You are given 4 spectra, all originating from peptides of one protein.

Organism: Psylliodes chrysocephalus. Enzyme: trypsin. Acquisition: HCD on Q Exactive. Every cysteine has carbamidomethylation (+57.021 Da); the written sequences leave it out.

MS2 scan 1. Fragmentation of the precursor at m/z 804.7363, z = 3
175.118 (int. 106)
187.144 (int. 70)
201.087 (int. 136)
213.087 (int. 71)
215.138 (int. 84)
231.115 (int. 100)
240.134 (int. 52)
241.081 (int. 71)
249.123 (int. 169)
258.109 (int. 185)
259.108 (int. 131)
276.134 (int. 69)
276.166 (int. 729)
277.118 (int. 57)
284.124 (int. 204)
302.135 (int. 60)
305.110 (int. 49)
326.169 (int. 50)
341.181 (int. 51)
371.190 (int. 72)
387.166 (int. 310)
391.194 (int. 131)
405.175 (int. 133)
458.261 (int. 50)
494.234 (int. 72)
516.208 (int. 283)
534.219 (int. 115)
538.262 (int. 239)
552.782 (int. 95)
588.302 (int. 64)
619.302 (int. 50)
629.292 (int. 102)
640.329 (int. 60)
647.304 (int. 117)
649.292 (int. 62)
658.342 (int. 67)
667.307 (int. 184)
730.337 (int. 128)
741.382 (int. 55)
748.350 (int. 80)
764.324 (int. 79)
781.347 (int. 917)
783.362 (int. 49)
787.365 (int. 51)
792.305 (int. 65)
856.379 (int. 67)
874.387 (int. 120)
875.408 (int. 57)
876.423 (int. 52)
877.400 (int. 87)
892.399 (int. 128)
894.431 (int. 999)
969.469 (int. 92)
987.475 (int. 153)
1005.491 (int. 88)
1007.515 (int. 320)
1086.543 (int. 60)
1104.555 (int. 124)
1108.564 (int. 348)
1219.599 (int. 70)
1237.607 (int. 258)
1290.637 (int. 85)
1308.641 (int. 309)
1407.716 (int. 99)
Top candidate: EFQELTGSLVAETLLNEFDTR
How sure: almost certain, 99%
Interpreted peaks: 175.118 y(1)+; 187.144 internal-LT-CO; 201.087 internal-AE; 215.138 internal-LT; 249.123 a(2)+; 258.109 internal-QE; 259.108 b(2)-H2O+; 276.134 internal-FQ; 276.166 y(2)+; 277.118 b(2)+; 284.124 internal-AET-H2O; 302.135 internal-AET; 371.190 internal-QEL; 387.166 b(3)-H2O+; 391.194 y(3)+; 405.175 b(3)+; 516.208 b(4)-H2O+; 534.219 b(4)+; 538.262 y(4)+; 619.302 y(10)++; 629.292 b(5)-H2O+; 647.304 b(5)+; 649.292 y(5)-H2O+; 667.307 y(5)+; 730.337 b(6)-H2O+; 748.350 b(6)+; 764.324 y(6)-NH3+; 781.347 y(6)+; 787.365 b(7)-H2O+; 874.387 b(8)-H2O+; 876.423 y(7)-H2O+; 877.400 y(7)-NH3+; 892.399 b(8)+; 894.431 y(7)+; 987.475 b(9)-H2O+; 1005.491 b(9)+; 1007.515 y(8)+; 1086.543 b(10)-H2O+; 1104.555 b(10)+; 1108.564 y(9)+; 1219.599 y(10)-H2O+; 1237.607 y(10)+; 1290.637 y(11)-H2O+; 1308.641 y(11)+; 1407.716 y(12)+

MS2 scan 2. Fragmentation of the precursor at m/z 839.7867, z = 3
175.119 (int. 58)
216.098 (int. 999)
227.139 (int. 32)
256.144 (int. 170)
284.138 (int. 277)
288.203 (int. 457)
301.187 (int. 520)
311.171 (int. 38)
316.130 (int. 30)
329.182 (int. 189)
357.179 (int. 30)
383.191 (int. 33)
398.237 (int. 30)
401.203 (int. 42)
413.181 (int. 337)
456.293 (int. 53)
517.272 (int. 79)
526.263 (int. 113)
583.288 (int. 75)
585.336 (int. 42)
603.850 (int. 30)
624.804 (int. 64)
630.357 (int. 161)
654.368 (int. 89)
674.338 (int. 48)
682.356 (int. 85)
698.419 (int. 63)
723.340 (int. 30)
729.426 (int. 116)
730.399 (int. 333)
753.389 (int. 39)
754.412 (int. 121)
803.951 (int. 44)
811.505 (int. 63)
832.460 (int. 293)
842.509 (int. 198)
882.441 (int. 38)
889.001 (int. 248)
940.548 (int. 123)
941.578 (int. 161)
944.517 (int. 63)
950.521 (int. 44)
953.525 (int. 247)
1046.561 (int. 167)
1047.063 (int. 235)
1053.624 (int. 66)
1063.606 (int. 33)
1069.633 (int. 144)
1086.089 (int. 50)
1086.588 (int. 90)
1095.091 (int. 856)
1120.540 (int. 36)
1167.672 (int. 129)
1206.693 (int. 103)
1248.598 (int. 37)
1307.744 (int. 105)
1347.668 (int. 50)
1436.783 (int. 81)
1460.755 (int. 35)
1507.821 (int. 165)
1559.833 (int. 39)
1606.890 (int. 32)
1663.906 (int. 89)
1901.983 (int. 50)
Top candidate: SAGLPWELGVAETHQVLVLNDLR
How sure: almost certain, 99%
Interpreted peaks: 175.119 y(1)+; 216.098 b(3)+; 256.144 internal-PW-CO; 284.138 internal-PW; 288.203 y(2)+; 301.187 a(4)+; 311.171 b(4)-H2O+; 316.130 internal-WE; 329.182 b(4)+; 357.179 internal-GVAE; 401.203 internal-VAET; 413.181 internal-PWE; 517.272 y(4)+; 526.263 internal-LPWE; 583.288 internal-PWELG; 603.850 y(10)++; 630.357 y(5)+; 654.368 y(11)++; 682.356 internal-PWELGV; 723.340 b(7)-H2O+; 729.426 y(6)+; 754.412 y(13)++; 803.951 y(14)++; 832.460 y(15)++; 842.509 y(7)+; 889.001 y(16)++; 941.578 y(8)+; 953.525 y(17)++; 1046.561 y(18)++; 1047.063 y(18)++ M+1; 1069.633 y(9)+; 1086.089 y(19)-H2O++; 1086.588 y(19)-H2O++ M+1; 1095.091 y(19)++; 1206.693 y(10)+; 1307.744 y(11)+; 1436.783 y(12)+; 1507.821 y(13)+; 1606.890 y(14)+; 1663.906 y(15)+

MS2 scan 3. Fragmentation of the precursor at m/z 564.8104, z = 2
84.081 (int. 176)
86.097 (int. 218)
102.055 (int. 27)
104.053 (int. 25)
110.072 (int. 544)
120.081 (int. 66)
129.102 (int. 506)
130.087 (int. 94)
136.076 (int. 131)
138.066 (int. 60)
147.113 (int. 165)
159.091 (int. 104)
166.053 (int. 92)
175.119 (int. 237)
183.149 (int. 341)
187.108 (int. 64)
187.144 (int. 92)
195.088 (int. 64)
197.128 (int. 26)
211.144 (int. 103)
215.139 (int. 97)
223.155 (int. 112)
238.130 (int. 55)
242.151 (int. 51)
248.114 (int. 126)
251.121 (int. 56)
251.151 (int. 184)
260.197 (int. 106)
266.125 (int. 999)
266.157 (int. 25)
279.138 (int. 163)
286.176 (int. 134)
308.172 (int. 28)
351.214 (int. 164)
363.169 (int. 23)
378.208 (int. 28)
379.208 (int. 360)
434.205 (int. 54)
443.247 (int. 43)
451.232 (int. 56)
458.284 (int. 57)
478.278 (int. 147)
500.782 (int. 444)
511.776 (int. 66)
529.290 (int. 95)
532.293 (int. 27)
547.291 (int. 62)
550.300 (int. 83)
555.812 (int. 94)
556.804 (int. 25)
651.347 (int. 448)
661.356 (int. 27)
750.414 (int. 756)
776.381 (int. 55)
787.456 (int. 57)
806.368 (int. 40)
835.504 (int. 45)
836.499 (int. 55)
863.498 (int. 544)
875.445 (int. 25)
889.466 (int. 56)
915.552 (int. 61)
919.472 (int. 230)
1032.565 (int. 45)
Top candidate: AGHLVTVFER
How sure: almost certain, 99%
Interpreted peaks: 86.097 imm. L/I; 102.055 imm. E; 110.072 imm. H; 120.081 imm. F; 175.119 y(1)+; 195.088 internal-GH; 223.155 internal-HL-CO; 238.130 a(3)+; 248.114 b(3)-H2O+; 251.151 internal-HL; 266.125 b(3)+; 308.172 internal-GHL; 351.214 a(4)+; 379.208 b(4)+; 434.205 y(3)-NH3+; 451.232 y(3)+; 478.278 b(5)+; 500.782 y(8)++; 529.290 y(9)++; 532.293 y(4)-H2O+; 550.300 y(4)+; 555.812 parent-H2O++; 651.347 y(5)+; 750.414 y(6)+; 863.498 y(7)+

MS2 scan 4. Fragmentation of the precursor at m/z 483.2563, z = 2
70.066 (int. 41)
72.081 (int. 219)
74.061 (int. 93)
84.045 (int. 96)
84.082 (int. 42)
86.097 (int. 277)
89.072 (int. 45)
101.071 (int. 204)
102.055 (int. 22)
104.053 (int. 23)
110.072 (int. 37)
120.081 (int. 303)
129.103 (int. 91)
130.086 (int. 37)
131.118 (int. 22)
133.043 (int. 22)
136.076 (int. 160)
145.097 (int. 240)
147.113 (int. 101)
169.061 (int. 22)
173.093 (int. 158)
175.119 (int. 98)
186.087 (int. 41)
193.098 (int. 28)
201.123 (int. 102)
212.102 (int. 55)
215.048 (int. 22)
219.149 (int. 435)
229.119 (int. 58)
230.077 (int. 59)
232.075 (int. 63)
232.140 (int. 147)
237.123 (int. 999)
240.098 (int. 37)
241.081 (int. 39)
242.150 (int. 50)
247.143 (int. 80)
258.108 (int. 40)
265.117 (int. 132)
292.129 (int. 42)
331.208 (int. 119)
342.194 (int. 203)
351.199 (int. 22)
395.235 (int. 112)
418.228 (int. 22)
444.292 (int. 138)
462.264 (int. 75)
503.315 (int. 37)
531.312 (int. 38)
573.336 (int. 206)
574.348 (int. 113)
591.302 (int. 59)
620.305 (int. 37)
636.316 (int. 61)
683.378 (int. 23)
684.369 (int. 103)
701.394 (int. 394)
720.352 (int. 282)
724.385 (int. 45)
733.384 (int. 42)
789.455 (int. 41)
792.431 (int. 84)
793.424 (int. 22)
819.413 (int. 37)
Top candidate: TYQELVGR
How sure: almost certain, 99%
Interpreted peaks: 72.081 imm. V; 74.061 a(1)+; 84.045 imm. E-H2O; 86.097 imm. L/I; 101.071 imm. Q; 102.055 imm. E; 136.076 imm. Y; 175.119 y(1)+; 232.140 y(2)+; 237.123 a(2)+; 240.098 internal-QE-H2O; 258.108 internal-QE; 265.117 b(2)+; 292.129 internal-YQ; 331.208 y(3)+; 342.194 y(6)-H2O++; 351.199 y(6)++; 444.292 y(4)+; 573.336 y(5)+; 683.378 y(6)-H2O+; 684.369 y(6)-NH3+; 701.394 y(6)+

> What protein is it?
Glutamate synthase [NADH] (PSYICH_LOCUS5645, A0A9P0GCQ0).